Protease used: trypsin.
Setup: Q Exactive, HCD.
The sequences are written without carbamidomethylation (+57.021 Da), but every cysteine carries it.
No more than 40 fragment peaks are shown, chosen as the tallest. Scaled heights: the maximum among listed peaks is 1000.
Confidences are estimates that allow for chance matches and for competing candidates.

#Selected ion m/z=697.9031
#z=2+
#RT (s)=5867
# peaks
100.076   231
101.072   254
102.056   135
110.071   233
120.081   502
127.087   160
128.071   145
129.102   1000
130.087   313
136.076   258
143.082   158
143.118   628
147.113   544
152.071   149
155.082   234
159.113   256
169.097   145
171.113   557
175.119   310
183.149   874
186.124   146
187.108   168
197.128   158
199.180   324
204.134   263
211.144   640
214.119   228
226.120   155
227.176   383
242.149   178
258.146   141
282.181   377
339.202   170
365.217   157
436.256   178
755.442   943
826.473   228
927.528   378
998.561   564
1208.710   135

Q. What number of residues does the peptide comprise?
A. 13 residues long.

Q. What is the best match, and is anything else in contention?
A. SVPLATAPIIEQR, probability 0.99

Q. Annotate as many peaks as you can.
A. y1 = 175.119; y6 = 755.442; y7 = 826.473; y8 = 927.528; y9 = 998.561; y11 = 1208.710; b2 = 187.108; b2-H2O = 169.097; a2 = 159.113; int(PLA) = 282.181; immonium Q = 101.072; immonium E = 102.056

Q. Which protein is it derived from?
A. Coatomer subunit gamma (COPG1, H0ZBU2), residues 578 to 590.

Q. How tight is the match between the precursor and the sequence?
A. theoretical_mz=697.9037; error=-0.9 ppm.